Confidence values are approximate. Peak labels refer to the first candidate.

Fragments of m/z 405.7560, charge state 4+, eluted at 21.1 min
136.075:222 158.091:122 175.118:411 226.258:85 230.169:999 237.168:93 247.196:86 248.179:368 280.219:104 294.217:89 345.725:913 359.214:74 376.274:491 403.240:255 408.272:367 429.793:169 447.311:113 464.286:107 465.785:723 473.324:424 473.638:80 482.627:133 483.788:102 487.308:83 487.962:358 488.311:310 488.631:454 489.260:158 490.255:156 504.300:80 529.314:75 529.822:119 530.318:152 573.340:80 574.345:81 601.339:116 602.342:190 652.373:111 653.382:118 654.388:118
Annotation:
y1 175.118
y4(2+) 345.725
y5(2+) 403.240
b1(2+) 294.217
b3(2+) 408.272
b4(2+) 465.785
y1-NH3 158.091
whole tag 230.169
Best hit: [TMT6plex]-K[TMT6plex]LDDASK[TMT6plex]R (confidence 99%)
Mods: a TMT 6/10/11-plex tag on the N-terminus, a TMT 6/10/11-plex tag on K1 and a TMT 6/10/11-plex tag on K7; Chemical formula: C62[13C]12H129N16[15N]3O20; Mass error: -1.6 ppm; Species: Homo sapiens; Residues the ladder does not order: L2-D3, A5-K7

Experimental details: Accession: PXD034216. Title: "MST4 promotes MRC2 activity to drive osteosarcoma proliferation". The material is from Homo sapiens. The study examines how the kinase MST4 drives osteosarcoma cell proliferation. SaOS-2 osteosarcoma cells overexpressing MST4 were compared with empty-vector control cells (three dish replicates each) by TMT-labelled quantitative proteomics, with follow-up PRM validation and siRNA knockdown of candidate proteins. Peptides were produced with trypsin as the protease. How were the spectra acquired? On Orbitrap Fusion, using HCD.